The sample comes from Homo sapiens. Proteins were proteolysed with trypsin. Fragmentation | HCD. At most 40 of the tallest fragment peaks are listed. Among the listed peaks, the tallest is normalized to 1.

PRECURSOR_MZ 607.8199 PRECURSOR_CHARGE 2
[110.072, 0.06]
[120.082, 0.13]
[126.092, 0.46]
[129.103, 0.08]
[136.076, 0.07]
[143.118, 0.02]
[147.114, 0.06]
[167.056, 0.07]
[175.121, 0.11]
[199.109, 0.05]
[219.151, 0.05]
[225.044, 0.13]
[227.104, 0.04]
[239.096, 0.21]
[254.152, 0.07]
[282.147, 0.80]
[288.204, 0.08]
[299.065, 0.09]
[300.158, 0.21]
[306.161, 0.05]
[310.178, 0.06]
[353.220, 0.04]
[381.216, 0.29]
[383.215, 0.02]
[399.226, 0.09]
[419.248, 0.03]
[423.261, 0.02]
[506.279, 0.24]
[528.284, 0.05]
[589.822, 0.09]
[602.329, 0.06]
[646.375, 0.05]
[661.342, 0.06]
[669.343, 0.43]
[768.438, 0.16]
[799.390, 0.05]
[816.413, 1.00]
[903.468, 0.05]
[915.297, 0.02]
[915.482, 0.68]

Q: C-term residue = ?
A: Residue: arginine (R).

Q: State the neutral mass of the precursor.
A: That works out to 1213.625 Da: (m/z − 1.00728) × 2.

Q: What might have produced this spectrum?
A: [+42.0106]-EKVFYSLMR
ID confidence: confident, 99%

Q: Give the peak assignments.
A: 175.121 -> y1 +R | 306.161 -> y2 +M | 419.248 -> y3 +L | 506.279 -> y4 +S | 669.343 -> y5 +Y | 816.413 -> y6 +F | 915.482 -> y7 +V | 300.158 -> b2 +[+42.0106]-EK | 399.226 -> b3 +V | 799.390 -> y6-17 | 282.147 -> b2-18 | 381.216 -> b3-18 | 528.284 -> b4-18 | 120.082 -> imm(F) | 136.076 -> imm(Y)

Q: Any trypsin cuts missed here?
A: 1 altogether: after K2.

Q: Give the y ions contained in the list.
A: y1, y2, y3, y4, y5, y6 and y7.

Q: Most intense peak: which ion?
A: m/z 816.413 is y6: the last 6 residues (FYSLMR), charge 1+.

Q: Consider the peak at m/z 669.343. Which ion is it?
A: You are looking at y5 at m/z 669.343, which corresponds to the last 5 residues (YSLMR), charge 1+.